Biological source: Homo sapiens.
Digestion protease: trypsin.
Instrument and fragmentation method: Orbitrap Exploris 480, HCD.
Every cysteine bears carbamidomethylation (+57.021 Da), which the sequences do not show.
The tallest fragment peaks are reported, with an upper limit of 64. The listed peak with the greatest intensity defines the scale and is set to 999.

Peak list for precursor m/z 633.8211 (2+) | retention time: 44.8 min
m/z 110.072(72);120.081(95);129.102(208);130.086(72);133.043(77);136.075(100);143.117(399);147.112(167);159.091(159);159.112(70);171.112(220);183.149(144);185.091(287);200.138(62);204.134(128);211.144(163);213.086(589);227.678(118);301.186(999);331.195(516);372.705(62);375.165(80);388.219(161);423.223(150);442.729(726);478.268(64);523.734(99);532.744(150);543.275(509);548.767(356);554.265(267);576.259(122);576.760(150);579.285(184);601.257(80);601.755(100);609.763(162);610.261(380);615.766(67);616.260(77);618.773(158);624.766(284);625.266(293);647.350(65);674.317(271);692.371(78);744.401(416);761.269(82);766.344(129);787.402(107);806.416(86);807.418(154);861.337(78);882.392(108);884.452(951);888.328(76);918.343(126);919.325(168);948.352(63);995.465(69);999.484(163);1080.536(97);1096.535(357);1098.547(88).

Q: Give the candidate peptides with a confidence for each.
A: AVPDPLMPDPSK (prob. 0.99)

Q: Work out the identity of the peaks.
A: 129.102 y1-H2O | 130.086 y1-NH3 | 143.117 a2 | 147.112 y1 | 171.112 b2 | 331.195 y3 | 423.223 int(PDPL) | 442.729 y8++ | 543.275 y5 | 548.767 y10++ | 554.265 int(PDPLM) | 674.317 y6 | 787.402 y7 | 884.452 y8 | 999.484 y9 | 1096.535 y10

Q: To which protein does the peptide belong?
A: Interferon-inducible double-stranded RNA-dependent protein kinase activator A (PRKRA, O75569), residues 108 to 119.